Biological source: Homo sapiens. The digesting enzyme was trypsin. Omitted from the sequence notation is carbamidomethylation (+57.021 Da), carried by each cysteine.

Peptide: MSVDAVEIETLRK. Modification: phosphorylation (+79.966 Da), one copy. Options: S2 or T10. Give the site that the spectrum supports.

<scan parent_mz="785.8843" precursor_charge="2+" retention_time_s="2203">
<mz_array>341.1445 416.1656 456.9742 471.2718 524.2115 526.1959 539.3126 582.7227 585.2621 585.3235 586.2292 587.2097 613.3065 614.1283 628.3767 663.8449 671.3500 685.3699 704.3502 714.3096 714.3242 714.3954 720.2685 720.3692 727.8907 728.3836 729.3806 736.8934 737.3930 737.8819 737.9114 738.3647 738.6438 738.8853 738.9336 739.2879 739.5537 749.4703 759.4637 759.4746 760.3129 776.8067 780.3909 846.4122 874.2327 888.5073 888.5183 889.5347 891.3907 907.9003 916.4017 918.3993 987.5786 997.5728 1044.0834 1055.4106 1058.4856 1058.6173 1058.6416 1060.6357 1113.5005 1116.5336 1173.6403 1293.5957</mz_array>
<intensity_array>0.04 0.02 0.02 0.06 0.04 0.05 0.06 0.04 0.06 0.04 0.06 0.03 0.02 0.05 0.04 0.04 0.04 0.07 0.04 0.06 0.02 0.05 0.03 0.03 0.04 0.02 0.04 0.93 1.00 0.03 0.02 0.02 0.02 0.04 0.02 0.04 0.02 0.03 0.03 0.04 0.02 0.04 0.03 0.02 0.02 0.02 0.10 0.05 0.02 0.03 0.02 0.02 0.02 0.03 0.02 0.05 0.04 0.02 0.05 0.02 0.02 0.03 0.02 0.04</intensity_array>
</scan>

Placement on S2 fits y6 at 759.4746, y7 at 888.5183 and y8 at 987.5786; placement on T10 does not. S2 bears the modification, and the peptide is MS(+79.97)VDAVEIETLRK.

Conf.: confident, 99%
Ions assigned: {"759.4746": "y6", "888.5183": "y7", "987.5786": "y8", "1058.6173": "y9", "1173.6403": "y10", "720.3692": "y12^2+", "628.3767": "y5-H2O", "585.2621": "b6-H3PO4", "714.3096": "b7-H3PO4", "663.8449": "b12-H3PO4^2+", "736.8934": "p-H3PO4^2+", "737.3930": "p-H3PO4^2+ M+1"}